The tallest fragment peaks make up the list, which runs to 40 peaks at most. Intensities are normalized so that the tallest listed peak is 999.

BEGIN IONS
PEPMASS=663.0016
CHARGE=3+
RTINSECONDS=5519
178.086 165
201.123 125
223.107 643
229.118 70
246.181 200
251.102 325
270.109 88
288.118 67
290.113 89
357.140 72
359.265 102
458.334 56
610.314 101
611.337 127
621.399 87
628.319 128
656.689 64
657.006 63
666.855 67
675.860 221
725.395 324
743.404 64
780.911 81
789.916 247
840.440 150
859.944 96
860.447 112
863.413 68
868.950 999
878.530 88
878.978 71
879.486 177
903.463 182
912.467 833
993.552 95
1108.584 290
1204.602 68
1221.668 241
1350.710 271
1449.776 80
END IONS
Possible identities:
* YSGTEVELDDEKYVIVK [95%]
PTMs: none | Molecular formula: C89H139N19O32 | Precursor error: -0.2 ppm | Matched intensity: 87% | Backbone bonds with an ion: 14 of 16 | From protein: Co-chaperonin GroES (groES, A0A3E2VQR0) | Residues: 69-85 | Taxon: Enterocloster citroniae
Annotation: int EV-CO = 201.123, a2 = 223.107, int EV = 229.118, y2 = 246.181, b2 = 251.102, int GTE-H2O = 270.109, int GTE = 288.118, b3-H2O = 290.113, y3 = 359.265, y4 = 458.334, y10++ = 611.337, y5 = 621.399, precursor-H2O+++ = 657.006, y11-H2O++ = 666.855, y11++ = 675.860, y12++ = 725.395, y13-H2O++ = 780.911, y13++ = 789.916, y14++ = 840.440, y15-H2O++ = 859.944, y15-NH3++ = 860.447, y15++ = 868.950, y7 = 878.530, y16-H2O++ = 903.463, y16++ = 912.467, y8 = 993.552, y9 = 1108.584, y10 = 1221.668, y11 = 1350.710, y12 = 1449.776

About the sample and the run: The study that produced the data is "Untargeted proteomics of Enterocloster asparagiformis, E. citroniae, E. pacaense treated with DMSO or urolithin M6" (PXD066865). Sample conditions: material: cell lysate; treatment: vehicle (DMSO); time: 4 h. Peptides were produced with trypsin as the protease. Spectrometer: Orbitrap Fusion.